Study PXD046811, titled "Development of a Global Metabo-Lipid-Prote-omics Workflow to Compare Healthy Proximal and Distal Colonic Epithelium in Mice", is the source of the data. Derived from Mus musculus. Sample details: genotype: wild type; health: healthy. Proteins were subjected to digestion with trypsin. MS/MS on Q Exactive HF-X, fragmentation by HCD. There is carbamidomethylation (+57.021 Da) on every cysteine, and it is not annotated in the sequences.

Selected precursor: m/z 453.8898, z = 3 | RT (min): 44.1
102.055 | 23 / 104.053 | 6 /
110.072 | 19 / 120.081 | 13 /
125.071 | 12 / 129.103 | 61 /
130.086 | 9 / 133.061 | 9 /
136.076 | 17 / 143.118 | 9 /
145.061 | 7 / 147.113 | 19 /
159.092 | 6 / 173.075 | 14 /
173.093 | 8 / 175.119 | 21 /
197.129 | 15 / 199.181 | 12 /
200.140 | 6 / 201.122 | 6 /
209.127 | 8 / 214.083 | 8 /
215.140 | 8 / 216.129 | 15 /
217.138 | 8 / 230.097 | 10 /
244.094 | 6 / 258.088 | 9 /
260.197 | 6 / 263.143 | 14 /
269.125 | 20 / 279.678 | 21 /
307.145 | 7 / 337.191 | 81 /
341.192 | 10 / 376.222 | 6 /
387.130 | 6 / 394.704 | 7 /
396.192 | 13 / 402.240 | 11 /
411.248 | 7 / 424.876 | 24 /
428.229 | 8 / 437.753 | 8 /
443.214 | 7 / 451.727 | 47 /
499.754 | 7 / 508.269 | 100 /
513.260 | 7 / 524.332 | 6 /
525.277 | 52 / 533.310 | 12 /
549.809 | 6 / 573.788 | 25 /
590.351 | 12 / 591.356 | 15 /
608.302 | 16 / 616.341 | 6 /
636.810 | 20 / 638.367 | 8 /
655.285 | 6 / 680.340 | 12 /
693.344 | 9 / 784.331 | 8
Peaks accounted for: 175.119 -> y1, 279.678 -> y4^2, 337.191 -> y5^2, 394.704 -> y6^2, 451.727 -> y7^2, 508.269 -> y8^2, 573.788 -> y9^2, 608.302 -> y10^2, 636.810 -> y11^2, 424.876 -> y11^3, 145.061 -> b2, 214.083 -> b3, 443.214 -> y7-NH3^2, 499.754 -> y8-NH3^2, 104.053 -> M immonium
Possible peptides:
#1 SGS[-18.0106]MLNDDRLNR (0.90)
Theoretical neutral mass: 1358.6361 Da | Bonds covered: 9 of 11 | Source protein: Calcium-activated chloride channel regulator 1 (Clca1, Q9D7Z6) | Position in protein: 315-326 | Species: Mus musculus | Order not shown by the fragments: R9-N11